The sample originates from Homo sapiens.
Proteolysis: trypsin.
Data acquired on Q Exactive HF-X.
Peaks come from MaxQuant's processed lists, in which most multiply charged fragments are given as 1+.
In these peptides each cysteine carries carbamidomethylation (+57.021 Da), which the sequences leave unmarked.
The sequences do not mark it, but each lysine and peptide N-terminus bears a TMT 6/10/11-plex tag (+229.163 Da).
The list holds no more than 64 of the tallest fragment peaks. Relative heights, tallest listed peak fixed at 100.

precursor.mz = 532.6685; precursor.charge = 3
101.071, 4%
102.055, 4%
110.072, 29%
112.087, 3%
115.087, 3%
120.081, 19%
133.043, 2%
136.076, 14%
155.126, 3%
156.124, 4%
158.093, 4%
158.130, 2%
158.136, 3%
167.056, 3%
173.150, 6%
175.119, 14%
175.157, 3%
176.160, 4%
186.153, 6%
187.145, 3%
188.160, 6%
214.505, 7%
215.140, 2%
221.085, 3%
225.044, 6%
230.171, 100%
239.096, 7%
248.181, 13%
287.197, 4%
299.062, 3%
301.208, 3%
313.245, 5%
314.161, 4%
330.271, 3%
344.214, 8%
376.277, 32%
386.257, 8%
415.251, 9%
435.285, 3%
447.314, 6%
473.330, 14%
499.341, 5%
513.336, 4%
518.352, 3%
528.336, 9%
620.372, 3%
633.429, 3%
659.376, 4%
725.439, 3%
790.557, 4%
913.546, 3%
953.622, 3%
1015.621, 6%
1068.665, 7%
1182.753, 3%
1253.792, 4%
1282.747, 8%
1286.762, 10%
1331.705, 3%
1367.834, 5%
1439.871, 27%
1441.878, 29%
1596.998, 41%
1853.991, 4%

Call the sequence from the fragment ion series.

A neutral mass of 1594.984 Da follows from the precursor at m/z 532.6685 with charge 3+.

y ladder as read from the C-terminus, with water plus a proton (19.018) as the base:
y1 376.277: +357.259 = K(+229.16)
y3 790.557: +414.280 = a mass that would fit G + K(+229.16)
y5 1068.665: +278.108 = a mass that would fit D + Y, or F + M
From: last y ion; to: whole peptide (MH+); difference: 527.33 = a gap that this step does not resolve

b series, reading in from the N-terminus, initial value a proton (1.007):
b1 344.214: +343.207 = N with the terminal +229.16
b2 415.251: +71.037 = A
b3 528.336: +113.085 = L/I
b4 659.376: +131.040 = M

Across the two ladders, b 659.376 to the complement of y 790.557: 147.07 = F

Result: NALMF[414.280]K, incomplete where a mass is shown. Leu and Ile weigh the same, so both are written L.

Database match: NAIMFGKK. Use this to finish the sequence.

The gap of 414.280 is GK[TMT6plex], calculated 414.279.
Its calculated mass is 1594.984 Da, and the precursor gives 1594.984.

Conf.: very high
What each peak is:
imm F	120.081
whole tag	230.171
b1	344.214
y1	376.277
b2	415.251
b3	528.336
b4	659.376
y3	790.557
y5	1068.665